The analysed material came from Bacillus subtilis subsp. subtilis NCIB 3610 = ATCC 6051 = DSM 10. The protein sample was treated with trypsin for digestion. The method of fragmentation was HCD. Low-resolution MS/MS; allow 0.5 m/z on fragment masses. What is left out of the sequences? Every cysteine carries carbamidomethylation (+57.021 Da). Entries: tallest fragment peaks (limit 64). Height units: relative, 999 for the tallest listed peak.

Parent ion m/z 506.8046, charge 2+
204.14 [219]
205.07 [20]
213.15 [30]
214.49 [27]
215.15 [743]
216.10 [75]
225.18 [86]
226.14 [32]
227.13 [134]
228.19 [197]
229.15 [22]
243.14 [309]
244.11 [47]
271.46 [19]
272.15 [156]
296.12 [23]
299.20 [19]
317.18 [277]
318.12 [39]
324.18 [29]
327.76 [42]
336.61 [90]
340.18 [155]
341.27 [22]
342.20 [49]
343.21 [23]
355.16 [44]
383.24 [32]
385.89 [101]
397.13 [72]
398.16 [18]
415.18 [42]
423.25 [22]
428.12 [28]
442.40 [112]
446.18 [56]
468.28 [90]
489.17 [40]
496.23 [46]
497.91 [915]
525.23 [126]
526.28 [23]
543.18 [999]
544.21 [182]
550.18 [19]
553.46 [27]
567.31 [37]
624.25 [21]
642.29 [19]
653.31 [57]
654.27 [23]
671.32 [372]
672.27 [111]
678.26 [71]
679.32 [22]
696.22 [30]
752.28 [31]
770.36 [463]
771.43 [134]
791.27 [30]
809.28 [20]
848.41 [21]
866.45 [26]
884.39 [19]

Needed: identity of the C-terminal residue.
Lysine, K.

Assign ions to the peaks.
204.14  y2
215.15  a2
225.18  b2-H2O
243.14  b2
272.15  y5++
299.20  y3-H2O
317.18  y3
324.18  b3-H2O
336.61  y6++
342.20  b3
385.89  y7++
428.12  y4-H2O
442.40  y8++
446.18  y4
497.91  precursor-H2O++
525.23  y5-H2O
543.18  y5
544.21  y5 isotope
567.31  b5
653.31  y6-H2O
671.32  y6
672.27  y6 isotope
678.26  b6-H2O
696.22  b6
770.36  y7
771.43  y7 isotope
809.28  b7
848.41  b8-H2O

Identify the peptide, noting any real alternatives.
EIVKPELGK
Estimated probability: 0.99

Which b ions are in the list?
b2, b3, b5, b6 and b7.

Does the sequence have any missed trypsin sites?
No, none.

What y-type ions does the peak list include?
y2, y3, y4, y5, y6, y7 and y8.